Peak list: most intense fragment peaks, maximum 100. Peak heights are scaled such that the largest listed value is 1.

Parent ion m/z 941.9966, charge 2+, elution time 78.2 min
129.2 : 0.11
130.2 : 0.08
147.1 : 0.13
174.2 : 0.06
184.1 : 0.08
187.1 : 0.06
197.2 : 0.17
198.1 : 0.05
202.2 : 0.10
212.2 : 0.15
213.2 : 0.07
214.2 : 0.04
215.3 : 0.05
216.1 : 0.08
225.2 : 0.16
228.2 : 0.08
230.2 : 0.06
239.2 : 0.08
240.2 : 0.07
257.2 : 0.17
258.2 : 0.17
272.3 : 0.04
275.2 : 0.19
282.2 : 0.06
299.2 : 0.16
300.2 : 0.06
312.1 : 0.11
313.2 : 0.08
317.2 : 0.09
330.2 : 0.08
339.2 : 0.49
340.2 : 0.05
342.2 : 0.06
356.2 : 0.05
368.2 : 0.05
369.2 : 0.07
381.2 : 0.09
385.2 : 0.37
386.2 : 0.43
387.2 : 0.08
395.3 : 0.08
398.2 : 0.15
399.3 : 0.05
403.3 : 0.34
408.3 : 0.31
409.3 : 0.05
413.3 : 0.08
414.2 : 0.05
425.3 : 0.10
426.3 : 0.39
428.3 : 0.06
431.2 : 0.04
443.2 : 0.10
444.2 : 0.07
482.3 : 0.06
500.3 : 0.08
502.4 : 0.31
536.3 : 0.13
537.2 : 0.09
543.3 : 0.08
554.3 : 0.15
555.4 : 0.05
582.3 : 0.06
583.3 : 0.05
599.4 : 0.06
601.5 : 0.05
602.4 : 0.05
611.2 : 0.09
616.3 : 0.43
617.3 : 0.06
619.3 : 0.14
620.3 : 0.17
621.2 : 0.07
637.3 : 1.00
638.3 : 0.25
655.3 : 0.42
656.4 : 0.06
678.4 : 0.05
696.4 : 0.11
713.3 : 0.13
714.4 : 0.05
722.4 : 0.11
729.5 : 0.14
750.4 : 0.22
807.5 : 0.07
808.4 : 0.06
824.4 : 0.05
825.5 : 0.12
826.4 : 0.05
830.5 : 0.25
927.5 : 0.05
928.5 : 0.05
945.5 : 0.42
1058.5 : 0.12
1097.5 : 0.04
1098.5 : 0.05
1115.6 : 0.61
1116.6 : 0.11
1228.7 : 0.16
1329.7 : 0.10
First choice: (pyro)-QINSQTLGLDTLNVQQK
Estimated probability: 99%
Alternative assignments: none close
Mods: cyclisation to pyroglutamate on the N-terminus | Calculated monoisotopic mass: 1881.9796 Da | Intensity explained: 65%
Peak assignments: 129.2 (y1-H2O) | 147.1 (y1) | 197.2 (a2) | 225.2 (b2) | 257.2 (y2-H2O) | 258.2 (y2-NH3) | 275.2 (y2) | 339.2 (b3) | 385.2 (y3-H2O) | 386.2 (y3-NH3) | 387.2 (y3-NH3 13C) | 398.2 (a4) | 403.3 (y3) | 408.3 (b4-H2O) | 426.3 (b4) | 502.4 (y4) | 536.3 (b5-H2O) | 554.3 (b5) | 555.4 (b5 13C) | 599.4 (y5-NH3) | 616.3 (y5) | 617.3 (y5 13C) | 637.3 (b6-H2O) | 655.3 (b6) | 656.4 (b6 13C) | 729.5 (y6) | 750.4 (b7-H2O) | 807.5 (b8-H2O) | 825.5 (b8) | 826.4 (b8 13C) | 830.5 (y7) | 927.5 (y8-H2O) | 945.5 (y8) | 1058.5 (y9) | 1097.5 (y10-H2O) | 1098.5 (y10-NH3) | 1115.6 (y10) | 1116.6 (y10 13C) | 1228.7 (y11) | 1329.7 (y12)

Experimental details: The sample: organism: Salmonella enterica serovar Typhimurium; material: cells; medium: M9CA medium with glucose. Protein cleavage by trypsin. The instrument used was Orbitrap Fusion Lumos. Fragment m/z values are accurate only to about 0.5.